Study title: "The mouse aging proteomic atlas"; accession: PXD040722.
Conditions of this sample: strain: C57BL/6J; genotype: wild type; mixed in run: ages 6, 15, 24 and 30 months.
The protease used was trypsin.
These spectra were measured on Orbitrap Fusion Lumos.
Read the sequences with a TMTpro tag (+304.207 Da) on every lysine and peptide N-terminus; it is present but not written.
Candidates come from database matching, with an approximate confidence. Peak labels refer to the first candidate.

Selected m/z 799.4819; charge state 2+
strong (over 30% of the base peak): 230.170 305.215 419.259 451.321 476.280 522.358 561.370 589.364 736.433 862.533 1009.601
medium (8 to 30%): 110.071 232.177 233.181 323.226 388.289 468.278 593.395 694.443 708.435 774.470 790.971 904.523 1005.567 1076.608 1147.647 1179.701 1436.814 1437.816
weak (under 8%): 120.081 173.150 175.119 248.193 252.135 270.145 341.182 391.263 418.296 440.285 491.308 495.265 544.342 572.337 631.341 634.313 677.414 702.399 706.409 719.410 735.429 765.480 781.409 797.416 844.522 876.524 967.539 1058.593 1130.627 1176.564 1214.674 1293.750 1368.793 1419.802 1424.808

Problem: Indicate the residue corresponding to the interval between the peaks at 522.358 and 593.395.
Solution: A gap of 71.037 fits alanine (A), residue mass 71.037.

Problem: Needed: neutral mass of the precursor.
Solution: 1596.949 Da, obtained as 2 × (m/z − 1.00728).

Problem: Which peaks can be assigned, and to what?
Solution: {"y1 +K": 451.32, "y2 +A": 522.36, "y3 +A": 593.40, "y4 +T": 694.44, "y5 +A": 765.48, "y6 +P": 862.53, "y7 +F": 1009.60, "y9 +GI": 1179.70, "b1 +N": 419.26, "b2 +G": 476.28, "b3 +I": 589.36, "b4 +F": 736.43, "b6 +PA": 904.52, "b7 +T": 1005.57, "b8 +A": 1076.61, "b9 +A": 1147.65, "y4-NH3": 677.41, "y6-H2O": 844.52, "b3-NH3": 572.34, "b4-NH3": 719.41, "b8-H2O": 1058.59, "b9-NH3": 1130.63, "a1": 391.26, "a3": 561.37, "a4": 708.44, "a6": 876.52, "precursor-NH3^2+": 790.97, "int PAT-H2O": 252.14, "int PAT": 270.15, "int PATA": 341.18, "imm F": 120.08, "tag ion": 305.22}

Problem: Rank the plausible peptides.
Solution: NGIFPATAAK [99%]

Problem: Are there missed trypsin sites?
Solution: None present.

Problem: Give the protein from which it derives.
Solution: ADP-ribosylation factor-like protein 6-interacting protein 6 (Arl6ip6, Q8BH07), residues 88 to 97.

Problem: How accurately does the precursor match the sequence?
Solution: The expected m/z is 799.4815, making the error +0.5 ppm.